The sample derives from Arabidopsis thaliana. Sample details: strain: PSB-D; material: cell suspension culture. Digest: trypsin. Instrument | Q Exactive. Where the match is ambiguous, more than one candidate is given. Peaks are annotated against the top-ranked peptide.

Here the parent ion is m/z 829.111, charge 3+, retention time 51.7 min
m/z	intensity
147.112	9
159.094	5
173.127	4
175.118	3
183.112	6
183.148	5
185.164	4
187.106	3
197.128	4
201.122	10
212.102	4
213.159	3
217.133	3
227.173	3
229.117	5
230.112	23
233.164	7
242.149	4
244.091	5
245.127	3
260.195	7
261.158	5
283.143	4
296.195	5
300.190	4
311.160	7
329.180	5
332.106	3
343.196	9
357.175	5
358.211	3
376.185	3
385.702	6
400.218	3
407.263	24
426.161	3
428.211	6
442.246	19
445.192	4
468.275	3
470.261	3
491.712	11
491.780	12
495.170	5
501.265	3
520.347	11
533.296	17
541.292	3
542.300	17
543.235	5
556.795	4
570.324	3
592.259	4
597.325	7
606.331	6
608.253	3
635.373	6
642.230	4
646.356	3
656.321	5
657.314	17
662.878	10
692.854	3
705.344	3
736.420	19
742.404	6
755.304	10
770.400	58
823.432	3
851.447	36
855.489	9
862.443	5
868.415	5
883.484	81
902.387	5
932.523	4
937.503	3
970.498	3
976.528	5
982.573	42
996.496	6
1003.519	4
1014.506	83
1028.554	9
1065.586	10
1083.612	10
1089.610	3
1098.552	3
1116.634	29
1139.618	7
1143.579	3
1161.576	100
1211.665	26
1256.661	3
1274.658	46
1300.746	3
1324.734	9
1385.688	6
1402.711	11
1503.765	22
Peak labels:
147.112	y1 +K
260.195	y2 +L
407.263	y3 +F
520.347	y4 +I
635.373	y5 +D
736.420	y6 +T
851.447	y7 +D
1014.506	y8 +Y
1161.576	y9 +F
1274.658	y10 +L
1402.711	y11 +Q
1503.765	y12 +T
343.196	b3 +KVD
657.314	b7
770.400	b8 +L
385.702	b8++
883.484	b9 +I
442.246	b9++
491.780	b10++ +V
1211.665	b12 +TQ
606.331	b12++
1324.734	b13 +L
662.878	b13++
996.496	y8-H2O
1385.688	y11-NH3
692.854	y11-H2O++
1065.586	b11-H2O
533.296	b11-H2O++
597.325	b12-H2O++
742.404	a8
855.489	a9
823.432	precursor-NH3+++
173.127	internal-VT-CO
183.112	internal-VT-H2O
185.164	internal-IV-CO
201.122	internal-VT
212.102	internal-TQ-H2O
213.159	internal-IV
227.173	internal-LI
229.117	internal-DL
230.112	internal-TQ
233.164	internal-LF-CO
242.149	internal-QL
244.091	internal-DAG
261.158	internal-LF
329.180	internal-VTQ
332.106	internal-DTD
357.175	internal-GADL
376.185	internal-DIF
426.161	internal-FYD
445.192	internal-DTDI
495.170	internal-YDTD
Candidate peptides: {"KVDAGADLIVTQLFYDTDIFLK": "99%"}
Elemental formula: C116H181N25O35; Monoisotopic mass: 2484.3152 Da; Matched intensity: 74%; Bond coverage: 16 of 21; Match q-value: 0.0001; Protein: Methylenetetrahydrofolate reductase (NADH) 1 (MTHFR1, Q9SE60); Residues: 182-203; Taxon: Arabidopsis thaliana; Order not shown by the fragments: K1-D3, A4-D7